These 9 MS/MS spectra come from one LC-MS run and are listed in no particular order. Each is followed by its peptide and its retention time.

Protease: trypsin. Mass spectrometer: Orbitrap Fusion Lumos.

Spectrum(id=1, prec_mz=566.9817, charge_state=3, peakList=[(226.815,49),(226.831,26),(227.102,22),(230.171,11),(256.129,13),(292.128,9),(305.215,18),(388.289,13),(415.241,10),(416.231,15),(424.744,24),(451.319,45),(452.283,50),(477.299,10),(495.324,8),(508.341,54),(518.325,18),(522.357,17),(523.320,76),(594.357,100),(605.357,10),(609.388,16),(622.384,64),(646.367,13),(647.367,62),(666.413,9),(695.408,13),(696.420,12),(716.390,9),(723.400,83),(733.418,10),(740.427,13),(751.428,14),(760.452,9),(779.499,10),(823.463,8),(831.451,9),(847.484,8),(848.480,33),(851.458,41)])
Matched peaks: int. PE = 227.10, tag ion = 305.22, y(5)-NH3(2+) = 416.23, y(5)(2+) = 424.74, y(1) = 451.32, b(1) = 452.28, a(2) = 495.32, y(2) = 508.34, b(2) = 523.32, b(3) = 594.36, y(3)-NH3 = 605.36, y(3) = 622.38, a(4) = 695.41, b(4) = 723.40, y(4)-H2O = 733.42, y(4) = 751.43, a(5) = 823.46, y(5)-NH3 = 831.45, y(5) = 848.48, b(5) = 851.46
Candidate sequences:
* (tmtpro)-FAAEQPENGK(tmtpro): 0.99
Further peaks fit a co-eluting peptide: (tmtpro)-VNEISSASSAK(tmtpro), 3+, precursor 567.66. Ions: b(2) = 518.33, y(2) = 522.36, y(3) = 609.39, b(3) = 647.37, y(4) = 696.42, b(4) = 760.45, b(5) = 847.48
tR = 49.7 min

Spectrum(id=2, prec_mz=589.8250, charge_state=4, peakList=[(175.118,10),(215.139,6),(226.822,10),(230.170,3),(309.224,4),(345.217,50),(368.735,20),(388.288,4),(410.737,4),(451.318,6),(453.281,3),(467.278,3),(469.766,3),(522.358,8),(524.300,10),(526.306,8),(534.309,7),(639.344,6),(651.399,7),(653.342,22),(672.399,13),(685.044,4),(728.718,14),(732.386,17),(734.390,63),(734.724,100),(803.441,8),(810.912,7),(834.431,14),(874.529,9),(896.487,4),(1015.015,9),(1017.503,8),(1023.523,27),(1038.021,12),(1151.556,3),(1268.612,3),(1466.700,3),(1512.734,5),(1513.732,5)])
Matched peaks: y(1) = 175.12, b(3)(2+) = 345.22, y(3)(2+) = 368.74, b(4)(2+) = 410.74, b(5)(2+) = 467.28, y(5)(2+) = 469.77, b(6)(2+) = 524.30, y(6)(2+) = 526.31, b(8)(2+) = 653.34, b(3)-NH3 = 672.40, b(12)(3+) = 685.04, b(4)-NH3 = 803.44, b(11)(2+) = 810.91, y(11)(2+) = 834.43
Candidate sequences:
* (tmtpro)-RLDMLNEELSDK(tmtpro)ER: 0.99
tR = 63.2 min

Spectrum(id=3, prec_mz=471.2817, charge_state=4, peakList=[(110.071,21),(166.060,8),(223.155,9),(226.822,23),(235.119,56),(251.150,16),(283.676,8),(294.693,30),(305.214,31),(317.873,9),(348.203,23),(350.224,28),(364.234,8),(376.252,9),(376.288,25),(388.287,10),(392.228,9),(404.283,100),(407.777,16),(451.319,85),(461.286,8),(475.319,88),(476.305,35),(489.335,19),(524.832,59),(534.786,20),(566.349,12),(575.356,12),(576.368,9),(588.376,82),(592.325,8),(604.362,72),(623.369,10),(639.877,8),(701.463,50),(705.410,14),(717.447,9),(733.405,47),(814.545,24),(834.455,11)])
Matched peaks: imm. H = 110.07, int. HL-CO = 223.16, int. PH = 235.12, int. HL = 251.15, y(2)(2+) = 294.69, tag ion = 305.21, y(5)(3+) = 317.87, int. PHL = 348.20, y(6)(3+) = 350.22, int. HLI = 364.23, a(1) = 376.29, b(1) = 404.28, y(4)(2+) = 407.78, y(1) = 451.32, int. PHLI = 461.29, b(2) = 475.32, y(5)(2+) = 476.31, y(6)(2+) = 524.83, b(7)(2+) = 534.79, y(7)-H2O(2+) = 566.35, y(7)(2+) = 575.36, a(3) = 576.37, y(2) = 588.38, b(3) = 604.36, y(8)(2+) = 639.88, y(3) = 701.46, a(4) = 705.41, b(4) = 733.41, y(4) = 814.55, b(5) = 834.46
Candidate sequences:
* (tmtpro)-VAEETPHLIHK(tmtpro): 0.99
tR = 52.1 min

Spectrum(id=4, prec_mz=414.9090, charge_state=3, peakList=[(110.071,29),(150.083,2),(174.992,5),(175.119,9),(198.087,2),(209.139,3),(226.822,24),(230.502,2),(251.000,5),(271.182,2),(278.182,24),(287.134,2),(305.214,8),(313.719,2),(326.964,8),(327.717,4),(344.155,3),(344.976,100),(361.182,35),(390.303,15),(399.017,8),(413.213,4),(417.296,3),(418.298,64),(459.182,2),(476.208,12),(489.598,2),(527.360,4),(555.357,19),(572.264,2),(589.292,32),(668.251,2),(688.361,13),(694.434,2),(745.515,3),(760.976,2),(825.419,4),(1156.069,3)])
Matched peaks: imm. H = 110.07, y(1) = 175.12, b(2)(2+) = 278.18, y(2)-NH3 = 287.13, tag ion = 305.21, b(3)(2+) = 327.72, y(3)-NH3 = 344.16, y(3) = 361.18, a(1) = 390.30, y(7)(2+) = 413.21, b(1) = 418.30, y(4)-NH3 = 459.18, y(4) = 476.21, a(2) = 527.36, b(2) = 555.36, y(5)-NH3 = 572.26, y(5) = 589.29, y(6) = 688.36, y(7) = 825.42
Candidate sequences:
* (tmtpro)-IHVLDGER: 0.99
tR = 48.4 min

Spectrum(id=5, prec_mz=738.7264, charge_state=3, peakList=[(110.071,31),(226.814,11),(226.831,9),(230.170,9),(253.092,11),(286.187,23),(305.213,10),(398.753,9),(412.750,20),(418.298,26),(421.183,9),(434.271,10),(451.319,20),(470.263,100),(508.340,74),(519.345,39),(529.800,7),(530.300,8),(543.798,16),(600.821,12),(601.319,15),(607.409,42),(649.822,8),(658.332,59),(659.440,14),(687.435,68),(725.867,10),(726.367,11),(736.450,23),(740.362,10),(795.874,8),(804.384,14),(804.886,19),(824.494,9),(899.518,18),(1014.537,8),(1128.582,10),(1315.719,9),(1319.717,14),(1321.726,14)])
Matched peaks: imm. H = 110.07, int. HD = 253.09, tag ion = 305.21, b(5)(2+) = 412.75, b(1) = 418.30, int. PAHD = 421.18, y(1) = 451.32, b(6)(2+) = 470.26, y(2) = 508.34, b(2) = 519.35, b(7)(2+) = 543.80, b(8)(2+) = 600.82, b(8)(2+) iso1 = 601.32, y(3) = 607.41, b(9)-NH3(2+) = 649.82, b(9)(2+) = 658.33, a(4) = 659.44, b(4) = 687.44, y(4) = 736.45, b(11)-NH3(2+) = 795.87, b(11)(2+) = 804.38, b(11)(2+) iso1 = 804.89, b(5) = 824.49, y(5) = 899.52, y(6) = 1014.54, y(7) = 1128.58
Candidate sequences:
* (tmtpro)-ITPAHDFNDYEVGK(tmtpro): 0.99
tR = 61.0 min

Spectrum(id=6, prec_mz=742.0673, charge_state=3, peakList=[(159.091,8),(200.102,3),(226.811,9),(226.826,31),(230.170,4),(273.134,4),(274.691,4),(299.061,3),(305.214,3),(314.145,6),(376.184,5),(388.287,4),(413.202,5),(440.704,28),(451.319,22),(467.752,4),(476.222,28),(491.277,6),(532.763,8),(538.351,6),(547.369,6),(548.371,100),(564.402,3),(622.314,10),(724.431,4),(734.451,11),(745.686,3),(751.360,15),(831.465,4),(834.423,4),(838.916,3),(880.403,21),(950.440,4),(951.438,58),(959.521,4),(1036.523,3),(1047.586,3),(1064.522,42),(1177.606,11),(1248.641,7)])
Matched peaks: imm. W = 159.09, int. AQ = 200.10, y(2)(2+) = 274.69, tag ion = 305.21, int. AQN = 314.15, y(1) = 451.32, b(2) = 491.28, y(2) = 548.37, b(3) = 622.31, y(3) = 734.45, b(4) = 751.36, y(4)-NH3 = 831.47, b(5) = 880.40, b(6) = 951.44, y(5)-NH3 = 959.52, a(7) = 1036.52, y(6) = 1047.59, b(7) = 1064.52, b(8) = 1177.61, b(9) = 1248.64
Candidate sequences:
* (tmtpro)-GEMEEALIAQNWPK(tmtpro): 0.99
tR = 81.0 min

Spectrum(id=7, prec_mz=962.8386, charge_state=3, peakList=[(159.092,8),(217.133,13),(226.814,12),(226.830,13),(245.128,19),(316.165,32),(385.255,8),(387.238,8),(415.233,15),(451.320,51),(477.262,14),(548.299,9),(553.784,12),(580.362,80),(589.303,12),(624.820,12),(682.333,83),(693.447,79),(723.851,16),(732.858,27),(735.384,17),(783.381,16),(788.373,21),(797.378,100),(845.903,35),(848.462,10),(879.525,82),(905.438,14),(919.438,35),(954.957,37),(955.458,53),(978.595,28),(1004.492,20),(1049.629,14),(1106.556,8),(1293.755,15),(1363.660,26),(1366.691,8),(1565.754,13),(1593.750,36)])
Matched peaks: imm. W = 159.09, int. PF-CO = 217.13, int. PF = 245.13, int. PFA = 316.17, int. PFAV = 415.23, y(1) = 451.32, b(6)(2+) = 553.78, y(2) = 580.36, b(7)(2+) = 589.30, b(8)(2+) = 624.82, b(9)(2+) = 682.33, y(3) = 693.45, b(10)-H2O(2+) = 723.85, b(10)(2+) = 732.86, b(11)-H2O(2+) = 788.37, b(11)(2+) = 797.38, b(12)(2+) = 845.90, y(4) = 879.53, b(13)(2+) = 919.44, b(14)(2+) = 954.96, b(14)(2+) iso1 = 955.46, y(5) = 978.60, b(15)(2+) = 1004.49, y(6) = 1049.63, b(6) = 1106.56, y(8) = 1293.76, b(9) = 1363.66, a(11) = 1565.75, b(11) = 1593.75
Candidate sequences:
* (tmtpro)-RQQEMEAADTEPFAVWLEK(tmtpro): 0.99
tR = 84.7 min

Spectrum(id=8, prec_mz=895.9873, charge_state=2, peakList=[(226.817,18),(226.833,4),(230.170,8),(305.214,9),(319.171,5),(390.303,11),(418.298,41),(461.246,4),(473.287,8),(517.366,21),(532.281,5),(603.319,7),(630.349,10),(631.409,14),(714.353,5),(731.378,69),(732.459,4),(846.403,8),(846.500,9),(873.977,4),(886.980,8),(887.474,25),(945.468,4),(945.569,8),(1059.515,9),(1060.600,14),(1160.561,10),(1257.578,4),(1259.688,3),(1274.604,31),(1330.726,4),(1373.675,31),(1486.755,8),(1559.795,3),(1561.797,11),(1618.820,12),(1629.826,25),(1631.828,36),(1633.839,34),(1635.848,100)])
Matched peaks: tag ion = 305.21, y(3) = 319.17, a(1) = 390.30, b(1) = 418.30, y(5) = 461.25, b(2) = 517.37, y(6) = 532.28, y(7) = 603.32, b(3) = 631.41, y(8)-NH3 = 714.35, y(8) = 731.38, b(4) = 732.46, y(9) = 846.40, b(5) = 846.50, precursor-H2O(2+) = 886.98, precursor-NH3(2+) = 887.47, y(10) = 945.47, b(6) = 945.57, y(11) = 1059.52, b(7) = 1060.60, y(12) = 1160.56, y(13)-NH3 = 1257.58, b(9) = 1259.69, y(13) = 1274.60, b(10) = 1330.73, y(14) = 1373.68
Candidate sequences:
* (tmtpro)-LVNTNVDQAAAASGR: 0.99
tR = 51.8 min

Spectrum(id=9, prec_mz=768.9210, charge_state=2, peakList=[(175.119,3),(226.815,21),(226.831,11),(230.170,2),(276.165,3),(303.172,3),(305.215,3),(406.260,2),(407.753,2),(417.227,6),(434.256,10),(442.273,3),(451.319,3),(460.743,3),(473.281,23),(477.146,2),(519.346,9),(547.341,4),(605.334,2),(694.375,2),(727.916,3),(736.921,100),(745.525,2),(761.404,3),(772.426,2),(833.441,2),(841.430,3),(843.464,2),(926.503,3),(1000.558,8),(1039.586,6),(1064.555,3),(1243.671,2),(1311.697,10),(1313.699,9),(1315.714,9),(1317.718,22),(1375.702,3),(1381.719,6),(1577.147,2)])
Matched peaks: y(1) = 175.12, tag ion = 305.22, a(1) = 406.26, b(1) = 434.26, y(4) = 473.28, a(2) = 519.35, b(2) = 547.34, b(3) = 694.38, precursor-CH4SO(2+) = 736.92, y(7) = 772.43, y(8) = 843.46, y(9)-CH4SO = 926.50, b(7)-CH4SO = 1000.56, y(10)-CH4SO = 1039.59, b(7) = 1064.56
Candidate sequences:
* (tmtpro)-EIM(ox)ALADLANR: 0.99
tR = 74.4 min